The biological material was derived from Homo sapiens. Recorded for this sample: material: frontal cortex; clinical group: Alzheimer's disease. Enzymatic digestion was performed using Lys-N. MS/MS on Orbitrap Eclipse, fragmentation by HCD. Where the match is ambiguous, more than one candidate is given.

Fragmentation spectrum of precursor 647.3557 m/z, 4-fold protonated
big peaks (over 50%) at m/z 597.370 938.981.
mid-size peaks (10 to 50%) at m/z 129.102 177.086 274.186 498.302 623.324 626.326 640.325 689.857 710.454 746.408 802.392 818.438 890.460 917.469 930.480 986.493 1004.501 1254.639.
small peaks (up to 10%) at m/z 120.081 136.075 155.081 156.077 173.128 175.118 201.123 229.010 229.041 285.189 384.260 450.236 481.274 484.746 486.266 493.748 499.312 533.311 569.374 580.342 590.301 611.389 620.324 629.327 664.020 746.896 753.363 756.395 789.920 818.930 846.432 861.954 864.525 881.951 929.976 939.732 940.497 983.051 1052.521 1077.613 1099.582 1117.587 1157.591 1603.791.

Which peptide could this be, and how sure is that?
KGVVNVLPGSGSLVGQRLSDHPDVR (prob. 99%)

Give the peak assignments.
y18++	938.981
b6	597.370
y2	274.186
y18+++	626.326
y5	623.324
b7	710.454
y17++	890.460
b5	498.302
y11++	640.325
y12++	689.857
y18-NH3++	930.480
y15++	818.438
y13++	746.408
y16++	861.954
y18-H2O++	929.976
b5-NH3	481.274
y14++	789.920
y4	486.266
a6	569.374
b6-NH3	580.342
int(SL)	201.123
int(PG)	155.081
y19+++	664.020
b9	864.525
b4	384.260
y1	175.118
b3	285.189
y17-NH3++	881.951
int(SL-CO)	173.128
b12-H2O	1077.613
Another precursor seems to contribute: KYQLDPTASISA [z=2] - y2 177.086, b7 846.432, b8 917.469, b9 1004.501, b10 1117.587